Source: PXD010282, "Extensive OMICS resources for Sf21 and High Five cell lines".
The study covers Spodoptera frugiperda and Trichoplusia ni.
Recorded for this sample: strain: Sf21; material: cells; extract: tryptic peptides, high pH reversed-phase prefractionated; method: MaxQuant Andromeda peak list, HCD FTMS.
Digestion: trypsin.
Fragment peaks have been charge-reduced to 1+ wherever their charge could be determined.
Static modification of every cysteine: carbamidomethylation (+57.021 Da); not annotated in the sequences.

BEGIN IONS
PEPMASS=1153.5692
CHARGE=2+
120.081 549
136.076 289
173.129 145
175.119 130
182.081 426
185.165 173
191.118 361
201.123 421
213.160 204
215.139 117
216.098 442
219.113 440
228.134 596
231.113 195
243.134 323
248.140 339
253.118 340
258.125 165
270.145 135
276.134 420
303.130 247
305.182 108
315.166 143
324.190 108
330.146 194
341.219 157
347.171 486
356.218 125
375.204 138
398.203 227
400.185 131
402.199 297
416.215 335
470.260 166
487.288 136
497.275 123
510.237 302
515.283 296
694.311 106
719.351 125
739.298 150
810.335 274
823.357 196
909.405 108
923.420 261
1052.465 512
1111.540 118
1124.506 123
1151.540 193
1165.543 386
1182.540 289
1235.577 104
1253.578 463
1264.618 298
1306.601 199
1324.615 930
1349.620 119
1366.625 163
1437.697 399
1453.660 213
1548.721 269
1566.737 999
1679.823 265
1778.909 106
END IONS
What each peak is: y_1 +Y at 182.081 | y_2 +A at 253.118 | y_3 +F at 400.185 | b_2 +LS at 201.123 | b_4 +SQ at 416.215 | b_5 +V at 515.283 | b_11 at 1182.540 | b_12 +A at 1253.578 | b_13 +A at 1324.615 | b_14 +I at 1437.697 | b_14^2+ at 719.351 | b_15 +E at 1566.737 | b_16 +L at 1679.823 | y_4-H2O at 510.237 | b_3-H2O at 270.145 | b_4-H2O at 398.203 | b_5-H2O at 497.275 | b_13-H2O at 1306.601 | b_15-H2O at 1548.721 | a_2 at 173.129 | a_5 at 487.288 | int. LV-CO at 185.165 | int. FA-CO at 191.118 | int. LV at 213.160 | int. IE-CO at 215.139 | int. SQ at 216.098 | int. FA at 219.113 | int. QV at 228.134 | int. IE at 243.134 | int. QF-CO at 248.140 | int. QF at 276.134 | int. SSQ at 303.130 | int. SQV at 315.166 | int. LVQ at 341.219 | int. QFA at 347.171 | int. IEL at 356.218 | int. VQF at 375.204 | int. SSQV at 402.199 | int. ELVQ at 470.260 | immonium F at 120.081 | immonium Y at 136.076
Suggested sequence: LSSQVTQDDAHAAIELVQFAY
Match confidence: 99%
Mods: none | Molecular formula: C102H156N26O35 | Monoisotopic mass: 2305.1226 Da | Error: +0.5 ppm | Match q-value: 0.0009 | Source protein: DNA replication licensing factor MCM3 (LOC118269633, A0A2H1WWS3) | Organism: Spodoptera frugiperda | Observed mass: 2305.124 Da